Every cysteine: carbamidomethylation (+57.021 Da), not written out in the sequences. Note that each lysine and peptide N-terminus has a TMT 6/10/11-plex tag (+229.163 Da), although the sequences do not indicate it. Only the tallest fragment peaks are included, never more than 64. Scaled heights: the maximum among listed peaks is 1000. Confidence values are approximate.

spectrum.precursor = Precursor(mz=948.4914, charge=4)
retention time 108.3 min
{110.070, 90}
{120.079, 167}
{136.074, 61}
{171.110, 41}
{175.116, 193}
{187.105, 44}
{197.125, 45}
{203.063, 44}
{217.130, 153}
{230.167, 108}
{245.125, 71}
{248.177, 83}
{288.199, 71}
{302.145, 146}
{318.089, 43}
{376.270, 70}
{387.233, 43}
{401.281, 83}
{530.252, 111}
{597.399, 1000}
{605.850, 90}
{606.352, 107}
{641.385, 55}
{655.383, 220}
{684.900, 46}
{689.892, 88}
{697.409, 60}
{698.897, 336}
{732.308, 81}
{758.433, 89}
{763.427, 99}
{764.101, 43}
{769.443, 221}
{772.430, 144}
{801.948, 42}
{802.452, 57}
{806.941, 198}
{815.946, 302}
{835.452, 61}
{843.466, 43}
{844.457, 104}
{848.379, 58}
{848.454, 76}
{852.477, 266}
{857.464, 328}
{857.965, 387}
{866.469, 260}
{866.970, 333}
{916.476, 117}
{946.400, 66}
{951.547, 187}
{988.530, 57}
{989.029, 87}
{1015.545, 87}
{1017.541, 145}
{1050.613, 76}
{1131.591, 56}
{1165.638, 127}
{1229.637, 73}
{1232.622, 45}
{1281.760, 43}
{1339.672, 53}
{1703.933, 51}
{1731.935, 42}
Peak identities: y1 +R (175.116); y2 +L (288.199); y3 +L (401.281); y5 +PV (597.399); y7 +GD (769.443); y8 +M(ox) (916.476); y9 +V (1015.545); y11 +DV (1229.637); b9++ (605.850); b10++ +V (655.383); b11++ +S (698.897); b12++ +F (772.430); b13++ +S (815.946); b14 +T (1731.935); b14++ (866.469); b16++ +PF (988.530); y8-CH4SO (852.477); y9-CH4SO (951.547); y10-CH4SO (1050.613); y11-CH4SO (1165.638); b4-NH3 (697.409); b11-H2O++ (689.892); b12-H2O++ (763.427); b13-H2O++ (806.941); b14-H2O++ (857.464); b14-NH3++ (857.965); a14 (1703.933); int(AV) (171.110); int(VS) (187.105); int(PV) (197.125); int(DS) (203.063); int(PF-CO) (217.130); int(PF) (245.125); int(PFG) (302.145); int(DSD) (318.089); int(PFGLD) (530.252); imm. F (120.079); cleaved tag (230.167); b9++ 13C (606.352); b14++ 13C (866.970); b16++ 13C (989.029)
Top candidate: QLSRPLSQAVSFSTPFGLDSDVDVVM(ox)GDPVLLR
Confidence: 90%
Precursor error: -11.8 ppm; Backbone bonds with an ion: 15 of 32; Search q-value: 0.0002; From protein: Calmodulin-regulated spectrin-associated protein 3 (Camsap3, Q80VC9); Species: Mus musculus; Measured neutral mass: 3789.936 Da; Stretches of unproven order: Q1-A9, P15-F16, G17-V22, D23-V24, G27-D28, P29-V30

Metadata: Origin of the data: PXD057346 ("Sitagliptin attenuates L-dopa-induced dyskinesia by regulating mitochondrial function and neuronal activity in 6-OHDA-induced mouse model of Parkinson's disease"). The biological material was derived from Mus musculus. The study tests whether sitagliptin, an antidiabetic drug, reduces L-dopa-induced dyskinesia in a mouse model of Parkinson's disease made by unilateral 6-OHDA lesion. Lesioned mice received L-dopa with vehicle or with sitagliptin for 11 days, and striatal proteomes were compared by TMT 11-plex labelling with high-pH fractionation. Sample conditions: run type: fraction series; material: striatum; mixed conditions: vehicle + L-dopa and sitagliptin + L-dopa; fraction: fraction 11. The sample was digested using trypsin. Mass spectrometer Orbitrap Exploris 240, fragmentation HCD.